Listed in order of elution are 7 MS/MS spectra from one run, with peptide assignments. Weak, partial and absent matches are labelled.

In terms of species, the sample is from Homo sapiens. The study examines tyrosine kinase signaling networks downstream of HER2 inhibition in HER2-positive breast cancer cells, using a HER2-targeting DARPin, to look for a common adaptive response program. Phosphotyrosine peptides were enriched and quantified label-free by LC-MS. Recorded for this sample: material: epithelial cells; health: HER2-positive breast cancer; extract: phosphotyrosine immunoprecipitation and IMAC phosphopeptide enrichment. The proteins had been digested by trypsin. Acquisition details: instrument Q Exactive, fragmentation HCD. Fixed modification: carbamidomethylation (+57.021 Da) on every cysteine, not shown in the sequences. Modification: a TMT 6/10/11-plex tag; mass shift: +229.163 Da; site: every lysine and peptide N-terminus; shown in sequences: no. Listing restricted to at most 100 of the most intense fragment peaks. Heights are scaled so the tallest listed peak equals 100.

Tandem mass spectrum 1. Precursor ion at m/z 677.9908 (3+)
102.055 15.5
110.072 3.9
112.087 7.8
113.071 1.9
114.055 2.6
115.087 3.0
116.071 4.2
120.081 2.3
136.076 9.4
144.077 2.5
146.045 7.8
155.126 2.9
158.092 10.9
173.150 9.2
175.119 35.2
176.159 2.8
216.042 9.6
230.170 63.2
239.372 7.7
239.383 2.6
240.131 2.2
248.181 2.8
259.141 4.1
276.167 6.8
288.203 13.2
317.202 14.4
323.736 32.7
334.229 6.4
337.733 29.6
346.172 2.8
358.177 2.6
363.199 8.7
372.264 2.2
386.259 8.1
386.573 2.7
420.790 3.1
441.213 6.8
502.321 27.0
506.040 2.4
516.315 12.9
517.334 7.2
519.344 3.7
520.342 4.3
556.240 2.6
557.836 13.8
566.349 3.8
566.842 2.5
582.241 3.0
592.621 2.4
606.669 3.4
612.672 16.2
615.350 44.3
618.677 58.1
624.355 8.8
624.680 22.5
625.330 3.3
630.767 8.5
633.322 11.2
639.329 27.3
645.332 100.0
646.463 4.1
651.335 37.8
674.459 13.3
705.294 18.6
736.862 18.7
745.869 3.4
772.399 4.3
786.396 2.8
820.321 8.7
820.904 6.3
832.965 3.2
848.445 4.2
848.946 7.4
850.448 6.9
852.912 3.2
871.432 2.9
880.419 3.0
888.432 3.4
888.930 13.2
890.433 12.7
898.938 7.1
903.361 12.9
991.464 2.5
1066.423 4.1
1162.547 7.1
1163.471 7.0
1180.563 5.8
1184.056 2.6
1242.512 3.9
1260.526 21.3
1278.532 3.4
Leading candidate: SKPPYT(+79.97)DY(+79.97)VSTR (99%)
Calculated mass: 2030.9521 Da | Precursor mass error: -0.8 ppm | Cleavages seen: 9 of 11 | Source protein: Serine/threonine-protein kinase ICK (CILK1, Q9UPZ9) | Organism: Homo sapiens | Order not fixed by the main ion series: P4-Y5, Y8-V9
Interpreted peaks: 112.087 = immonium R-NH3, 136.076 = immonium Y, 158.092 = y1-NH3, 175.119 = y1, 216.042 = immonium Y(ph), 230.170 = tag ion, 259.141 = y2-NH3, 276.167 = y2, 317.202 = b1, 337.733 = b2(2+), 346.172 = y3-NH3, 358.177 = int(PPY), 363.199 = y3, 386.259 = b3(2+), 516.315 = b5(2+), 557.836 = b6-H3PO4(2+), 582.241 = y9-H3PO4(2+), 615.350 = b7-H3PO4(2+), 630.767 = y10-H3PO4(2+), 645.332 = precursor-H3PO4(3+), 646.463 = a2, 674.459 = b2, 705.294 = y5, 736.862 = b8-H3PO4(2+), 786.396 = b9-H3PO4(2+), 820.321 = y6, 903.361 = y7-H3PO4, 1066.423 = y8-H3PO4, 1163.471 = y9-H3PO4, 1260.526 = y10-H3PO4

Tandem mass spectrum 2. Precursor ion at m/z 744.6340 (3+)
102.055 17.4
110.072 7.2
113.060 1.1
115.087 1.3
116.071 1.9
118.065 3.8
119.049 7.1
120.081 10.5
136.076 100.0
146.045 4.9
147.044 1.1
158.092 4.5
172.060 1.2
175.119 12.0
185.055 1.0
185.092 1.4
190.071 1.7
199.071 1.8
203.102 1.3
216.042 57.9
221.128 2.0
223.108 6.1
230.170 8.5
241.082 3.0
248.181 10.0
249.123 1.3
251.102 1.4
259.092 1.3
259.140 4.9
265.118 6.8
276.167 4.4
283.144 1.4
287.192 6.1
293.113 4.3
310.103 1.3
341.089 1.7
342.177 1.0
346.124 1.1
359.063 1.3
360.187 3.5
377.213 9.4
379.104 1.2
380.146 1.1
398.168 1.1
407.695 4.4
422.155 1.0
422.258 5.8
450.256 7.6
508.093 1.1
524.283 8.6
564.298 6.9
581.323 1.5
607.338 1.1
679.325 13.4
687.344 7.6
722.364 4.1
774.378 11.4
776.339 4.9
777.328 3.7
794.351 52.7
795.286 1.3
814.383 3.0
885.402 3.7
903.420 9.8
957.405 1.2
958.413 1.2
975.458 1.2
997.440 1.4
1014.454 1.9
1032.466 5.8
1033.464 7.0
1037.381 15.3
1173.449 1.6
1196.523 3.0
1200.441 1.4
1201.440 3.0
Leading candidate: GYNDDY(+79.97)YEESYFTTR (90%) or GYNDDYY(+79.97)EESYFTTR (5%)
Calculated mass: 2230.8935 Da | Precursor mass error: -6.0 ppm | Cleavages seen: 14 of 14 | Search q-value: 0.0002 | Source protein: Emerin (EMD, P50402) | Organism: Homo sapiens | Order not fixed by the main ion series: none
Interpreted peaks (first sequence): 102.055 = immonium E, 120.081 = immonium F, 136.076 = immonium Y, 158.092 = y1-NH3, 175.119 = y1, 185.092 = int(TT-H2O), 203.102 = int(TT), 216.042 = immonium Y(ph), 221.128 = int(FT-CO), 223.108 = int(SY-CO), 230.170 = tag ion, 241.082 = int(EE-H2O), 249.123 = int(FT), 251.102 = int(SY), 259.092 = int(EE), 259.140 = y2-NH3, 265.118 = int(YE-CO), 276.167 = y2, 287.192 = b1, 293.113 = int(YE), 346.124 = int(EES), 359.063 = int(DY(+79.97)), 360.187 = y3-NH3, 377.213 = y3, 380.146 = int(ESY), 398.168 = int(SYF), 422.155 = int(YEE), 422.258 = a2, 450.256 = b2, 524.283 = y4, 564.298 = b3, 679.325 = b4, 687.344 = y5, 774.378 = y6, 776.339 = b5-H2O, 777.328 = b5-NH3, 794.351 = b5, 885.402 = y7-H2O, 903.420 = y7, 1014.454 = y8-H2O, 1032.466 = y8, 1033.464 = y8 iso1, 1037.381 = b6, 1200.441 = b7

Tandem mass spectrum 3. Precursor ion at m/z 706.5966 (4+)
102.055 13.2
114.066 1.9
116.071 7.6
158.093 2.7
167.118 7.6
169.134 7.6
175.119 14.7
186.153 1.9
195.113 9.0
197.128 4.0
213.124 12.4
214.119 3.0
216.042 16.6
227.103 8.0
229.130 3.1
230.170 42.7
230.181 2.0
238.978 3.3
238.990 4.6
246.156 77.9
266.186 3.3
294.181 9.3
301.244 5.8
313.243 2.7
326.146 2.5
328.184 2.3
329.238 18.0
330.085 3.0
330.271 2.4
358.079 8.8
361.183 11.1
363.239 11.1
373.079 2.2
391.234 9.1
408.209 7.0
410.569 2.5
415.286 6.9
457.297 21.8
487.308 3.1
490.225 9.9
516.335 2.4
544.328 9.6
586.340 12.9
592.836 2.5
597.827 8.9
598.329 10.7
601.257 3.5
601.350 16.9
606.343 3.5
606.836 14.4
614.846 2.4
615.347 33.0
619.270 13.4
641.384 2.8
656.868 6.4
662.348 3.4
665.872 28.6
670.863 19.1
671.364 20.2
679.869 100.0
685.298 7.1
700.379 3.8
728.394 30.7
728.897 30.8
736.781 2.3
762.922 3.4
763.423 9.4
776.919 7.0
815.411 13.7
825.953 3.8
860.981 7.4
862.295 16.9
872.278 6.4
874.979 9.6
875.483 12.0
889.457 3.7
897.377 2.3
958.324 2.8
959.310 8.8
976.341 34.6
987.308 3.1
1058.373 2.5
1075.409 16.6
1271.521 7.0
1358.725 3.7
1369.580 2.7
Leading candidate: VQENDGKEPPPVVNY(+79.97)EEDAR (99%)
Calculated mass: 2822.3530 Da | Precursor mass error: +1.5 ppm | Cleavages seen: 17 of 19 | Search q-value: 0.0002 | Source protein: Tyrosine-protein kinase Fer (FER, P16591) | Organism: Homo sapiens | Order not fixed by the main ion series: G6-K7, P11-V12
Interpreted peaks: 102.055 = immonium E, 158.093 = y1-NH3, 167.118 = int(PP-CO), 169.134 = int(PV-CO), 175.119 = y1, 195.113 = int(PP), 197.128 = int(PV), 214.119 = int(VN), 216.042 = immonium Y(ph), 227.103 = int(EP), 229.130 = y2-NH3, 230.170 = tag ion, 246.156 = y2, 294.181 = int(PPV), 301.244 = a1, 329.238 = b1, 330.085 = int(NY(+79.97)-CO), 358.079 = int(NY(+79.97)), 361.183 = y3, 373.079 = int(Y(+79.97)E), 391.234 = int(PPPV), 415.286 = int(GK), 457.297 = b2, 487.308 = int(KE), 490.225 = y4, 544.328 = int(GKE), 586.340 = b3, 601.257 = y5-H2O, 606.343 = b7-H2O(2+), 606.836 = b7-NH3(2+), 615.347 = b7(2+), 619.270 = y5, 641.384 = int(GKEP), 670.863 = b8-H2O(2+), 671.364 = b8-H2O(2+) iso1, 679.869 = b8(2+), 700.379 = b4, 728.394 = b9(2+), 728.897 = b9(2+) iso1, 776.919 = b10(2+), 815.411 = b5, 862.295 = y6, 874.979 = b12(2+), 875.483 = b12(2+) iso1, 958.324 = y7-H2O, 959.310 = y7-NH3, 976.341 = y7, 1058.373 = y8-NH3, 1075.409 = y8, 1271.521 = y10, 1358.725 = b8

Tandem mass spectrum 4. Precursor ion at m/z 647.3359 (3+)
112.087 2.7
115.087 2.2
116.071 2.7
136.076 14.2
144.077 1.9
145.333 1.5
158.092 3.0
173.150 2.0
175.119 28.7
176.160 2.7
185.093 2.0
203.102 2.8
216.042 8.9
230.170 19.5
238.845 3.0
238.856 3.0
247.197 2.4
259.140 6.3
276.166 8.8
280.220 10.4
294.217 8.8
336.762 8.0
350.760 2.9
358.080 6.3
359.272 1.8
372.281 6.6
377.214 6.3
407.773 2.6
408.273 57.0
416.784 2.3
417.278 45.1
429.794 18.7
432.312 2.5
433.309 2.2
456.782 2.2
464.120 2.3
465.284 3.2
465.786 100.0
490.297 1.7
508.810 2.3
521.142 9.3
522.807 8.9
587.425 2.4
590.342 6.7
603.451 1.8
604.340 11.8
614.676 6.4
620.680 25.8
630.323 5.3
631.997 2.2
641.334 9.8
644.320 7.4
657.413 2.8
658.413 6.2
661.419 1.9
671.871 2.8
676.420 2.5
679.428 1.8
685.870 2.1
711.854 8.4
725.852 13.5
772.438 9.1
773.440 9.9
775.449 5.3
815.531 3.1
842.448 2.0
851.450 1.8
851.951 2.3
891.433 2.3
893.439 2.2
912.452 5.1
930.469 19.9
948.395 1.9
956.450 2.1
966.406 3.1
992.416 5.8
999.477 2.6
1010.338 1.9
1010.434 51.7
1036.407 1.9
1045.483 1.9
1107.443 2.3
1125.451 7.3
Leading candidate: EVKDSS(+79.97)GRS(+79.97)K (45%) or EVKDS(+79.97)SGRS(+79.97)K (5%) or other (50%)
Interpreted peaks (first sequence): 112.087 = immonium R-NH3, 230.170 = tag ion, 408.273 = b3(2+), 456.782 = b4-H2O(2+), 465.786 = b4(2+), 614.676 = precursor-H3PO4(3+), 641.334 = precursor-H2O(3+), 658.413 = y4-H3PO4, 815.531 = b3, 912.452 = y6-H3PO4, 992.416 = y6-H2O, 1010.434 = y6, 1107.443 = y7-H2O, 1125.451 = y7

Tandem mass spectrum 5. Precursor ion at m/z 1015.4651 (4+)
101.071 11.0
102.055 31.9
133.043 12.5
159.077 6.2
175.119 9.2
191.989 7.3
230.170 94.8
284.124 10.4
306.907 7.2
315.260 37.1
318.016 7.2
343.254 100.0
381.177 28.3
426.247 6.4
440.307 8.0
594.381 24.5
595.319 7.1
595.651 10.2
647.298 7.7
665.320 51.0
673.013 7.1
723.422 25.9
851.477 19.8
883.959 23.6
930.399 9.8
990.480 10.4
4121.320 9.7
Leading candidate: LPPGEQCEGEEDTEY(+79.97)MTPSSRPLRPLDTSQSSR (30%) or LPPGEQCEGEEDTEYMT(+79.97)PSSRPLRPLDTSQSSR (25%) or LPPGEQCEGEEDTEYMTPS(+79.97)SRPLRPLDTSQSSR (10%) or LPPGEQCEGEEDTEYMTPSS(+79.97)RPLRPLDTSQSSR (10%) or other (25%)
Interpreted peaks (first sequence): 101.071 = immonium Q, 102.055 = immonium E, 133.043 = immonium C(cam), 175.119 = y1, 230.170 = tag ion, 284.124 = int(PGE), 315.260 = a1, 343.254 = b1, 381.177 = int(PPGE), 440.307 = b2, 594.381 = b4, 595.319 = y16(3+), 595.651 = y16(3+) iso1, 665.320 = y6, 723.422 = b5, 851.477 = b6, 883.959 = y16-NH3(2+), 990.480 = y9

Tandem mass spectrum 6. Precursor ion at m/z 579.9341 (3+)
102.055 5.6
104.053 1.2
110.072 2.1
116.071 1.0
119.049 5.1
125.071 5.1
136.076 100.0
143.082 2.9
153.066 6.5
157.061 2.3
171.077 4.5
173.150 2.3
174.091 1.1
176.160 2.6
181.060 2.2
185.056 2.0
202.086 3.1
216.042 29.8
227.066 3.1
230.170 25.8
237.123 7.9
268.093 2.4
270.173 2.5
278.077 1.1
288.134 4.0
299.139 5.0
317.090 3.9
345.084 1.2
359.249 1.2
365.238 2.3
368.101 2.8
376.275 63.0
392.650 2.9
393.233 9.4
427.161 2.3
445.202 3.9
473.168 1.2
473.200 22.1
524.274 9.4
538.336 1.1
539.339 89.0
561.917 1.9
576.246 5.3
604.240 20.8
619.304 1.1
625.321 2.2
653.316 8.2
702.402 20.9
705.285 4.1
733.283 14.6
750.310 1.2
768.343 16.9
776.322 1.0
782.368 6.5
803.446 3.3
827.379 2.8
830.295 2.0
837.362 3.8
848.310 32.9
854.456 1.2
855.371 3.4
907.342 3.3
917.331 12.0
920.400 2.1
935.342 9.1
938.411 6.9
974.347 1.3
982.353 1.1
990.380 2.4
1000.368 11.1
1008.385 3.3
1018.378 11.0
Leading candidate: Y(+79.97)MEDSTYYK (95%)
Calculated mass: 1736.7774 Da | Precursor mass error: +1.7 ppm | Cleavages seen: 8 of 8 | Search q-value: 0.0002 | Source protein: Focal adhesion kinase 1 (PTK2, Q05397) | Organism: Homo sapiens | Order not fixed by the main ion series: none
Interpreted peaks: 102.055 = immonium E, 104.053 = immonium M, 136.076 = immonium Y, 216.042 = immonium Y(ph), 230.170 = tag ion, 270.173 = y2(2+), 359.249 = y1-NH3, 376.275 = y1, 445.202 = a1, 473.200 = b1, 539.339 = y2, 576.246 = a2, 604.240 = b2, 702.402 = y3, 705.285 = a3, 733.283 = b3, 803.446 = y4, 830.295 = b4-H2O, 848.310 = b4, 907.342 = a5, 917.331 = b5-H2O, 935.342 = b5, 1018.378 = b6-H2O

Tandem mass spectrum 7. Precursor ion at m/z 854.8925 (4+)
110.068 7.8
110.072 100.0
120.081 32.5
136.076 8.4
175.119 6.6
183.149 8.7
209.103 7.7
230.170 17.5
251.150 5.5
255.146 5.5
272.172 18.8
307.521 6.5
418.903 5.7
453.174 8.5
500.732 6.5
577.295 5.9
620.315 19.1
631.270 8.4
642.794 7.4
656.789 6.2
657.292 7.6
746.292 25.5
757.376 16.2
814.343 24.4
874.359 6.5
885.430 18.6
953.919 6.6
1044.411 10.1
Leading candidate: SY(+79.97)ADQSTLHAEDPLSITFMDQHNFSPR (85%) or other (15%)
Calculated mass: 3415.5383 Da | Precursor mass error: +0.8 ppm | Cleavages seen: 11 of 26 | Source protein: Receptor-type tyrosine-protein phosphatase kappa (PTPRK, Q15262) | Organism: Homo sapiens | Order not fixed by the main ion series: S1-A3, S6-H9, A10-D12, P13-M19, N23-S25
Interpreted peaks: 110.072 = immonium H, 120.081 = immonium F, 136.076 = immonium Y, 175.119 = y1, 209.103 = int(HA), 230.170 = tag ion, 251.150 = int(LH), 255.146 = y2-NH3, 272.172 = y2, 453.174 = int(HAED), 500.732 = y8(2+), 620.315 = y5, 631.270 = b3, 656.789 = b9(2+), 657.292 = b9(2+) iso1, 746.292 = b4, 757.376 = y6, 814.343 = b12(2+), 874.359 = b5, 885.430 = y7, 953.919 = b15-H2O(2+), 1044.411 = b7-H2O